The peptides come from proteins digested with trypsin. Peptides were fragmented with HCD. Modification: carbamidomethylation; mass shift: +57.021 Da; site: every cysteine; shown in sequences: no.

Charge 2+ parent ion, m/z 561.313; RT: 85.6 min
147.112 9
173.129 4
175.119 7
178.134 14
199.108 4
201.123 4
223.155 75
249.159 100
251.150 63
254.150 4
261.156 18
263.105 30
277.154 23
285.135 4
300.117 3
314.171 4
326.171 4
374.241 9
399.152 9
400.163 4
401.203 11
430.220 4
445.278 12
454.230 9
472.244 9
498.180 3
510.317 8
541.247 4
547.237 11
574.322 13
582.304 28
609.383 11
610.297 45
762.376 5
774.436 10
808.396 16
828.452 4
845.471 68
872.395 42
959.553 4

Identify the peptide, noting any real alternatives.
1. YIASIEALNK	firm

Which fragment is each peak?
147.11 y1, 261.16 y2, 374.24 y3, 445.28 y4, 574.32 y5, 774.44 y7, 845.47 y8, 277.15 b2, 828.45 y8-NH3, 249.16 a2, 314.17 internal IEA, 401.20 internal ASIE

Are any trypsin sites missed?
No missed sites.

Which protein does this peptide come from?
FecR protein domain-containing protein (B9G79_13075, A0A1Z3NAD9, Bdellovibrio bacteriovorus), residues 468 to 477.